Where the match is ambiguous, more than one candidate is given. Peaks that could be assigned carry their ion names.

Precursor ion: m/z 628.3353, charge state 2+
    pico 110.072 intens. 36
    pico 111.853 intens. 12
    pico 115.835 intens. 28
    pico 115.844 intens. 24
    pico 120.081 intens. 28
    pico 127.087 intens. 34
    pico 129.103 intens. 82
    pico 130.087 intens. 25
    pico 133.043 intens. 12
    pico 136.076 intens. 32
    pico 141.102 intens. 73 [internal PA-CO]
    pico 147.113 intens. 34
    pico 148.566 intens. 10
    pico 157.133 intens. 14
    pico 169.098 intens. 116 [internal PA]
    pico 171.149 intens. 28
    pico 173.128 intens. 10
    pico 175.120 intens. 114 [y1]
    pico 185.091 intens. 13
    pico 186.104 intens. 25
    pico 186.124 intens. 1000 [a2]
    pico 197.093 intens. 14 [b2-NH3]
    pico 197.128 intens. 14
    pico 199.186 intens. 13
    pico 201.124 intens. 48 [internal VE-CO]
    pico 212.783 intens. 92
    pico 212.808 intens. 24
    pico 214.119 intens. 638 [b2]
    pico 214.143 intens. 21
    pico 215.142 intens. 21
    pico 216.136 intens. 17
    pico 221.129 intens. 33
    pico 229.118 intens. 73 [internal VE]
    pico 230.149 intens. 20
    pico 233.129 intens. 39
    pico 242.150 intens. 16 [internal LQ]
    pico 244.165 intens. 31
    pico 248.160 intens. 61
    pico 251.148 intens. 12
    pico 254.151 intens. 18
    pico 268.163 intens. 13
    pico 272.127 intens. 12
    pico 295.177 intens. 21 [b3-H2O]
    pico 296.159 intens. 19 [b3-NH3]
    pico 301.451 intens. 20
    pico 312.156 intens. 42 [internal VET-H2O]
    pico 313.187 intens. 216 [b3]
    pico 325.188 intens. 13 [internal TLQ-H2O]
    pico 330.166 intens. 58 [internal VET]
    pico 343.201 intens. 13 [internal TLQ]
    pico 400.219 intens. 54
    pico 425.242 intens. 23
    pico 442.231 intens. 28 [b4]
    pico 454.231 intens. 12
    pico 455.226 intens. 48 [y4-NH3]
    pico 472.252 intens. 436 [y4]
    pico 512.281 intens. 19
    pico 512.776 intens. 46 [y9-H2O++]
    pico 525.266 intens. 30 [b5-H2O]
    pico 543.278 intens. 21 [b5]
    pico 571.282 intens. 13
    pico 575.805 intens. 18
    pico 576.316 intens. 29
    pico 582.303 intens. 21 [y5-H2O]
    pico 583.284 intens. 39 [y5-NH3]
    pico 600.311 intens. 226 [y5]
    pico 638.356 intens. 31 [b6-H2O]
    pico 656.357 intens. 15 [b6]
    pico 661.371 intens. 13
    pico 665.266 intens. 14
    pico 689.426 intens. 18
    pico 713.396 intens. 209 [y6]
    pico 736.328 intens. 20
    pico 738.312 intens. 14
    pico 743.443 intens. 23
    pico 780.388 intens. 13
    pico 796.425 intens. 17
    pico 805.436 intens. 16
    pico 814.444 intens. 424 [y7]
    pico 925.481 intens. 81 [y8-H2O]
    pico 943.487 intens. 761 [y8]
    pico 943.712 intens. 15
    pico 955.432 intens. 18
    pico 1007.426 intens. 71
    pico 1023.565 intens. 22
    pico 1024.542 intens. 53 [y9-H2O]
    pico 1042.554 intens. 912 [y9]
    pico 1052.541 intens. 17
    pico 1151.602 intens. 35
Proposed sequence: NVVETLQPAER [near certain]
Mods: none | Intensity explained: 81% | Backbone bonds with an ion: 7 of 10 | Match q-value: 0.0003 | Taxon: Danio rerio | Neutral mass: 1254.656 Da | Peptide ends: one end was not made by the enzyme

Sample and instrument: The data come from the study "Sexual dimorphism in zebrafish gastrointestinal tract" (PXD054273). Taxon: Danio rerio. Sample details: material: gastrointestinal tract. Proteins were subjected to digestion with trypsin. Mass spectrometer Q Exactive HF, fragmentation HCD.